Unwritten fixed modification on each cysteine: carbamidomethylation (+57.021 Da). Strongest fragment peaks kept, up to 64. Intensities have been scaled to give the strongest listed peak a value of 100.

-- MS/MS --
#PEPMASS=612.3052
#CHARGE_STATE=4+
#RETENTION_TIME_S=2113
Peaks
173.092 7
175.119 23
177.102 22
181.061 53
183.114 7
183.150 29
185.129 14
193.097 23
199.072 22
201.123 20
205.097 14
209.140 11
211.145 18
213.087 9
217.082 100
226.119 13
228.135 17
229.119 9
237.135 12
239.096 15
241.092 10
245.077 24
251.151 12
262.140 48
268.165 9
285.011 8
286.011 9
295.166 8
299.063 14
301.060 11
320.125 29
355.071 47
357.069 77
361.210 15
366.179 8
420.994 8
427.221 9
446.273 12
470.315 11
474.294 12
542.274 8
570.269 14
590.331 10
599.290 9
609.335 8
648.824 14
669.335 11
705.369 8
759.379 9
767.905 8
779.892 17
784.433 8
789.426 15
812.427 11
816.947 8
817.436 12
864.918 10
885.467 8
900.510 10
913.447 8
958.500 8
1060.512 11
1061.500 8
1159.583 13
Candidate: DEGFDIHVFDRNTPLTDIVDK
Assignment confidence: 0.90
Other contenders: n/a
Explained intensity: 26%; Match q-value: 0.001; Protein match: ATP-citrate lyase, beta subunit (aclB, A0A0K2G827); Position in protein: 374-394; Protein's organism: Nitrospira moscoviensis; Precursor neutral mass: 2445.192 Da
Peak assignments: 217.082 [a2+]; 245.077 [b2+]; 262.140 [y2+]; 295.166 [y5++]; 320.125 [internal GFD]; 361.210 [y3+]; 366.179 [internal DIH]; 427.221 [internal PLTD]; 474.294 [y4+]; 816.947 [y14++]; 885.467 [y15++]; 900.510 [y8+]

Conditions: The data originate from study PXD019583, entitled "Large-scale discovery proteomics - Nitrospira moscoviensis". The material is from Nitrospira moscoviensis. Sample details: strain: M-1; genome: NZ_CP011801.1; material: cells; medium: NOB mineral salts medium with nitrite; setting: membrane bioreactor, steady state; extract: membrane protein fraction (DDM solubilised). Proteins were digested with trypsin. The experiment used Q Exactive as its mass spectrometer.